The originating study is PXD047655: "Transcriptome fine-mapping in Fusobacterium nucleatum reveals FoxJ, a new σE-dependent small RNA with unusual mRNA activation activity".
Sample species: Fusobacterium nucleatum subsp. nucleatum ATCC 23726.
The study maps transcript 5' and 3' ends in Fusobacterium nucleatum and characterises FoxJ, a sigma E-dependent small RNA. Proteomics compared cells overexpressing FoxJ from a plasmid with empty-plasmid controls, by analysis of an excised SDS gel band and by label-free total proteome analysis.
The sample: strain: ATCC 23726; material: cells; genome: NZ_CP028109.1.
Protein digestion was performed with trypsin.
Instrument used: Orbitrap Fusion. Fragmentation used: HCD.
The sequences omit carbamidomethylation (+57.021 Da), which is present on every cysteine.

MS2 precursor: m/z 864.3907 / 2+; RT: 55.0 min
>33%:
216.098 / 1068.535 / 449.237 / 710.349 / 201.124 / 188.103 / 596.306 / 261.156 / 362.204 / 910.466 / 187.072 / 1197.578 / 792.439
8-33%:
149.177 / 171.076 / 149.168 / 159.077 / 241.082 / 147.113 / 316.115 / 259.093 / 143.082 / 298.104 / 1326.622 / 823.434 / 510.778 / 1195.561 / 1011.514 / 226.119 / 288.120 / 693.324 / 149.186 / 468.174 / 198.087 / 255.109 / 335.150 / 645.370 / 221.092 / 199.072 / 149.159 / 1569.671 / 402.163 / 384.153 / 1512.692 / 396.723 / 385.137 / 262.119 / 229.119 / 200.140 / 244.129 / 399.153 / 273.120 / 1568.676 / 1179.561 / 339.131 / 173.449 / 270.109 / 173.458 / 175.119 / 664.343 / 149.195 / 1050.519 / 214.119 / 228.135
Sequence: NTGEEEGTSINFSTNK
Certainty: almost certain, 99%
Modifications: none
Molecular formula: C70H110N20O31
Precursor mass error: +1.3 ppm
Cleavages seen: 14 of 15
Protein match: DUF4367 domain-containing protein (HMPREF0397_0605, D5RBM0)
Observed mass: 1726.767 Da
Stretches of unproven order: N1-T2
Peak annotations: 147.11 y1, 159.08 internal TG, 187.07 internal GE, 188.10 a2, 198.09 b2-H2O, 199.07 b2-NH3, 200.14 internal IN-CO, 201.12 internal SI, 216.10 b2, 228.14 internal IN, 241.08 internal EE-H2O, 244.13 y2-NH3, 255.11 b3-H2O, 259.09 internal EE, 261.16 y2, 262.12 internal NF, 270.11 internal TGE-H2O, 273.12 b3, 288.12 internal TGE, 298.10 internal GEE-H2O, 316.12 internal GEE, 362.20 y3, 384.15 b4-H2O, 385.14 b4-NH3, 402.16 b4, 449.24 y4, 596.31 y5, 693.32 y6-NH3, 710.35 y6, 823.43 y7, 910.47 y8, 1011.51 y9, 1050.52 y10-H2O, 1068.54 y10, 1179.56 y11-H2O, 1197.58 y11, 1326.62 y12, 1512.69 y14